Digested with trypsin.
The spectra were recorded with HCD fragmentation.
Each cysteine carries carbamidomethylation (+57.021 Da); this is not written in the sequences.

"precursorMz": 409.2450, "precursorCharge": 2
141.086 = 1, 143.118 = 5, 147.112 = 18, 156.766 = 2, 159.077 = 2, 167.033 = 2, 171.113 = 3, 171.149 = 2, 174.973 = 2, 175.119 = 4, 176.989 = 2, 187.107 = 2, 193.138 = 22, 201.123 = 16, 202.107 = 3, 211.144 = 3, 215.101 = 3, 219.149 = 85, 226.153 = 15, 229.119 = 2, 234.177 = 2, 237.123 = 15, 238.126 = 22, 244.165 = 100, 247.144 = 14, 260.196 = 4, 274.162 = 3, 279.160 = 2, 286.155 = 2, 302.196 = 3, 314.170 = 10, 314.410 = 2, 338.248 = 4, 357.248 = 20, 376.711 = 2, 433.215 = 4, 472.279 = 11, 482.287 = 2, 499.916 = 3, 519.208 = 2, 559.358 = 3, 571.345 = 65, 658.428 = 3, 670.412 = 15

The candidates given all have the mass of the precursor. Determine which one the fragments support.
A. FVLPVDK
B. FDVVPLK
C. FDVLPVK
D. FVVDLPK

Select D (FVVDLPK).

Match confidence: confident, 99%
Annotated peaks: 147.112 = y(1), 244.165 = y(2), 357.248 = y(3), 472.279 = y(4), 571.345 = y(5), 670.412 = y(6), 247.144 = b(2), 226.153 = y(2)-H2O, 219.149 = a(2), 187.107 = internal VD-CO, 201.123 = internal DL-CO, 211.144 = internal LP, 215.101 = internal VD, 229.119 = internal DL, 314.170 = internal VVD